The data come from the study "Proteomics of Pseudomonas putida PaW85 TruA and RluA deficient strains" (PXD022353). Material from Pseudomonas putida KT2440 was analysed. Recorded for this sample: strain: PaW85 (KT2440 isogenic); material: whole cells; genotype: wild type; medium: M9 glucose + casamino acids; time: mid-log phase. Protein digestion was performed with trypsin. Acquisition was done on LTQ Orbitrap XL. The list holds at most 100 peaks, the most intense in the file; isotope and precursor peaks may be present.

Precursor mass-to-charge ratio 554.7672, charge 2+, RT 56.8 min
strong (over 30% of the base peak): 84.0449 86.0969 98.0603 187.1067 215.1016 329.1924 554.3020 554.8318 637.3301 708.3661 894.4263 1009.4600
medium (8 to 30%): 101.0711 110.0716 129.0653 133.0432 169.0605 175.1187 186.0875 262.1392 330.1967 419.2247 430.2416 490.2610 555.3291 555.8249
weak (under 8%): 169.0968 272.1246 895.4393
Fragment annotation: 419.2247 [y5], 490.2610 [y6 +A], 637.3301 [y7 +F], 708.3661 [y8 +A], 894.4263 [y10 +GE], 1009.4600 [y11 +D], 215.1016 [b2 +VD], 272.1246 [b3 +G], 187.1067 [a2], 101.0711 [internal AG-CO], 129.0653 [internal AG], 186.0875 [internal AGG], 84.0449 [imm E-H2O]
ID: VDGEAFAGGSAK
Est. probability: 99%
Other candidates: none
Modified residues: none
Molecular formula: C47H73N13O18
Explained intensity: 45%
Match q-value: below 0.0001
Species: Pseudomonas putida
Precursor neutral mass: 1107.520 Da